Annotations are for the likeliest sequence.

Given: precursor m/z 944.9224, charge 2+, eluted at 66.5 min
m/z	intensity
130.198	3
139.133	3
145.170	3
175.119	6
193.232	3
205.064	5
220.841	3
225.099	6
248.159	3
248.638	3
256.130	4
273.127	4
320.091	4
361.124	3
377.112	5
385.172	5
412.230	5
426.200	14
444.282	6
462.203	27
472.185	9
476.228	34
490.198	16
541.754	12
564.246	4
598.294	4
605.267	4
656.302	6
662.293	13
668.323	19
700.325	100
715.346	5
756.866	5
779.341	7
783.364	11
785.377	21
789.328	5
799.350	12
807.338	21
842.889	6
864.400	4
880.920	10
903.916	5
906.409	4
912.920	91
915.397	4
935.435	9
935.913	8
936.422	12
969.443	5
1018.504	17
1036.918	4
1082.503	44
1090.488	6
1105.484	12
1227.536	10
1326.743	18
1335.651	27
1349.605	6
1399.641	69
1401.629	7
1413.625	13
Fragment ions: 175.119 (y1 +R); 476.228 (y4 +P(ox)GM); 605.267 (y5 +E); 662.293 (y6 +G); 799.350 (y7 +H); 1082.503 (y10 +P(ox)GL); 541.754 (y10^2+); 1399.641 (y13 +P(ox)GF); 700.325 (y13^2+); 756.866 (y14^2+ +L); 785.377 (y15^2+ +G); 842.889 (y16^2+ +D); 205.064 (b2 +GM(ox)); 320.091 (b3 +D); 377.112 (b4 +G); 490.198 (b5 +L); 807.338 (b8 +P(ox)GF); 1090.488 (b11 +P(ox)GL); 1227.536 (b12 +H); 1413.625 (b14 +GE); 426.200 (b5-64); 472.185 (b5-18); 789.328 (b8-18); 1349.605 (b14-64); 462.203 (a5); 779.341 (a8); 912.920 (precursor-64^2+); 935.913 (precursor-18^2+); 936.422 (precursor-18^2+ 13C)
Match: GM(ox)DGLP(ox)GFP(ox)GLHGEP(ox)GMR
Reliability: more likely than not, 65%
Next best: GM(ox)DGLP(ox)GFP(ox)GLHGEPGM(ox)R [less likely, 10%]
Precursor neutral mass: 1887.830 Da

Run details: Species in the dataset: Caenorhabditis briggsae and Pristionchus pacificus. Experimental condition: material: whole animals (gravid adults); genotype: wild type; treatment: IgG control (rabbit IgG); time: adult; extract: immunoprecipitation. The peptides result from digestion with trypsin. Spectra were recorded on Q Exactive Plus using HCD fragmentation.